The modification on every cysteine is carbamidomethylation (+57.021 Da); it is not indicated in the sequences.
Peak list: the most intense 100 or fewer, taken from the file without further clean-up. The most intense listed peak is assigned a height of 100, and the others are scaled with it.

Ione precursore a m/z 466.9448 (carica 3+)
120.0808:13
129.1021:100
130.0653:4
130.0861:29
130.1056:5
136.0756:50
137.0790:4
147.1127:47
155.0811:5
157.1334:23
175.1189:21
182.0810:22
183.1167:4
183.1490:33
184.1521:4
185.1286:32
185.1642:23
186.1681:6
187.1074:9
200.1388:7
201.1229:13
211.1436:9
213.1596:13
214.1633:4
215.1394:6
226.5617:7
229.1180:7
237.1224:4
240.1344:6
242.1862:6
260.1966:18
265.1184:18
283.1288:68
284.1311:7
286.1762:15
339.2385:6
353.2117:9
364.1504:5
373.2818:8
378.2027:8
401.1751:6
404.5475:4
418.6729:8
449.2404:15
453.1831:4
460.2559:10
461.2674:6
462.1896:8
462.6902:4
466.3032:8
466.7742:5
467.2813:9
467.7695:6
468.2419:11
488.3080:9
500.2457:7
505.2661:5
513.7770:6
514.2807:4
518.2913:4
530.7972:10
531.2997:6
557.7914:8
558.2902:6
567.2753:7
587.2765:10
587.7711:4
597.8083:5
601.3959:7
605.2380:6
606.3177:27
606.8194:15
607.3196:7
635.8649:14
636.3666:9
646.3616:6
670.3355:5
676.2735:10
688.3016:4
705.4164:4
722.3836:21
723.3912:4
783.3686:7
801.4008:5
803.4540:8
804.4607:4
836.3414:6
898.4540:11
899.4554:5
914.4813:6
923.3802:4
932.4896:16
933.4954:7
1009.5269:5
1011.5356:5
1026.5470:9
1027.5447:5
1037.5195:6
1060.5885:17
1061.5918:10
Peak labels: y1 +K at 147.1127, y2 +L at 260.1966, y3 +I at 373.2818, y4 +D at 488.3080, y5 +I at 601.3959, y7 +SD at 803.4540, y8 +E at 932.4896, y9 +K at 1060.5885, y9++ at 530.7972, y11++ +PI at 635.8649, b3 +KPI at 339.2385, b9 at 1026.5470, b9++ at 513.7770, y1-H2O at 129.1021, y1-NH3 at 130.0861, y2-H2O at 242.1862, y8-H2O at 914.4813, b9-NH3 at 1009.5269, b9-NH3++ at 505.2661, precursor-NH3+++ at 461.2674, internal PIKESD at 670.3355, y1-H2O iso1 at 130.1056, b9++ iso1 at 514.2807, y9++ iso1 at 531.2997, y11++ iso1 at 636.3666, y7 iso1 at 804.4607, y8 iso1 at 933.4954, b9 iso1 at 1027.5447, y9 iso1 at 1061.5918
Peptide: KPIKESDIDILK - 0.99
Chemical formula: C63H111N15O20
Error: -0.3 ppm
Matched intensity: 34%
Bonds covered: 9 of 11
Source protein: histidine kinase (Ferpe_1515, H9UDJ0)
Taxon: Fervidobacterium pennivorans
Neutral mass: 1397.813 Da
Order taken from the database: P2-I3, S6-D7

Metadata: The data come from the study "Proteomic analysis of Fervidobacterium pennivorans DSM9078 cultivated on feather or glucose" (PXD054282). Sample species: Fervidobacterium pennivorans DSM 9078. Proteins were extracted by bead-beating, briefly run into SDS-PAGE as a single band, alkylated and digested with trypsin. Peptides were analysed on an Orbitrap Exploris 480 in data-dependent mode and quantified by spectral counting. Conditions of this sample: strain: DSM 9078; genome: CP003260. Digestion enzyme: trypsin. Acquired on Orbitrap Exploris 480.